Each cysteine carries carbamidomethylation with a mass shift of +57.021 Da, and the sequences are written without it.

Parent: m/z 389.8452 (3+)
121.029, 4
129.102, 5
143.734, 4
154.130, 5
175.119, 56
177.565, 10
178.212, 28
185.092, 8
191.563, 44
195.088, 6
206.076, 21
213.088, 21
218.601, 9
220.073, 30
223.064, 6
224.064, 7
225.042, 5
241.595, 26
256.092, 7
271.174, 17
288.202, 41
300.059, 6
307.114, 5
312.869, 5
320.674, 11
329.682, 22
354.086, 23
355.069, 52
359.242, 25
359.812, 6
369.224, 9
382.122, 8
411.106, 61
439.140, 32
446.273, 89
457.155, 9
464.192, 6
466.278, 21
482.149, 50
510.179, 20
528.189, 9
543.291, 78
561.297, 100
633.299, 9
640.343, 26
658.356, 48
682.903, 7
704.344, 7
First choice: M(+15.99)D(-18.01)HGAPDSAIR
Chance of being right: 0.85
Molecular formula: C47H74N16O17S | Share of listed intensity explained: 62% | Residues whose order the peaks leave open: M1-H3
Annotated peaks: 175.119 y(1); 185.092 internal-PD-28; 191.563 b(3)^2+; 195.088 internal-HG; 213.088 internal-PD; 220.073 b(4)^2+; 271.174 y(2)-17; 288.202 y(2); 320.674 y(6)-18^2+; 329.682 y(6)^2+; 359.242 y(3); 382.122 b(3); 439.140 b(4); 446.273 y(4); 510.179 b(5); 543.291 y(5)-18; 561.297 y(5); 640.343 y(6)-18; 658.356 y(6)

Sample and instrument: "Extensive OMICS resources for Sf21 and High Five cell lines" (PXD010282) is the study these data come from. Species listed for the study: Spodoptera frugiperda and Trichoplusia ni. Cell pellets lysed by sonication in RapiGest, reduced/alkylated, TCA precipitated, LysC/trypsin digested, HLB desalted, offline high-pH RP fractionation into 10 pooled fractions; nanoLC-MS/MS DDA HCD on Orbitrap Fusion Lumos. Sample details: strain: High Five; material: cells; extract: tryptic peptides, high pH reversed-phase prefractionated; method: MaxQuant Andromeda peak list, HCD FTMS. The protease used was trypsin. Multiply charged fragments may be listed at their singly charged m/z, since the data were charge-deconvoluted.